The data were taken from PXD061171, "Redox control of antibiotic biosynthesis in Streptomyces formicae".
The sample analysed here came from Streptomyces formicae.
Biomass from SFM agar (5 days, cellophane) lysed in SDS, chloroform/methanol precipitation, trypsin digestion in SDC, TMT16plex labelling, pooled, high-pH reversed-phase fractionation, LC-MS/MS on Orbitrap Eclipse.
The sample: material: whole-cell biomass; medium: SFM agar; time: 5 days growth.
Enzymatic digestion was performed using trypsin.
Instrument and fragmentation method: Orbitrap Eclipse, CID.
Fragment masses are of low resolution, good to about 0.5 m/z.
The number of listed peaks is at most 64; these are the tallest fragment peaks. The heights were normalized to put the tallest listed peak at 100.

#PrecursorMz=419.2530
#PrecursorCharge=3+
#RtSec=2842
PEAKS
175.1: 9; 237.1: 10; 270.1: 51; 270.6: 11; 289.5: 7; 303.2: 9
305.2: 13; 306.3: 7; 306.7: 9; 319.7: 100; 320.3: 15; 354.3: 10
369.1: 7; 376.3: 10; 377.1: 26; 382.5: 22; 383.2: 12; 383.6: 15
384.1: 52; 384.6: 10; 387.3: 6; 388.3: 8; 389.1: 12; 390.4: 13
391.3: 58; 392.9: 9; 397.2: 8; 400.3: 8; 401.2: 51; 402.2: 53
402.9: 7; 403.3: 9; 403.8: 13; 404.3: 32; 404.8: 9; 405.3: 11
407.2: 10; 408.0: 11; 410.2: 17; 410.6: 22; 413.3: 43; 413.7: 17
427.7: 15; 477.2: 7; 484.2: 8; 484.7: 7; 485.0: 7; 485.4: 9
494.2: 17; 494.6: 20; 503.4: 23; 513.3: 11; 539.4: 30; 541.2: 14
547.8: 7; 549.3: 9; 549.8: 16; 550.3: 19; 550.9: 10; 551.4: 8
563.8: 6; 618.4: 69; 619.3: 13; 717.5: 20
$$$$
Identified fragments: 175.1 -> y1; 270.1 -> y4 2+; 303.2 -> y2; 319.7 -> y5 2+; 376.3 -> a1; 377.1 -> y6 2+; 402.2 -> y3; 404.3 -> b1; 413.3 -> prec-H2O 3+; 427.7 -> b5 2+; 477.2 -> b6 2+; 503.4 -> b2; 539.4 -> y4; 618.4 -> b3; 619.3 -> b3 13C; 717.5 -> b4
Suggested sequence: (+304.21)-VVDVHVQR (99%)
Chemical formula: C49[13C]7H95N15[15N]2O15 | Precursor error: +0.2 ppm | Share of listed intensity explained: 43% | Bonds covered: 7 of 7 | Neutral mass: 1254.737 Da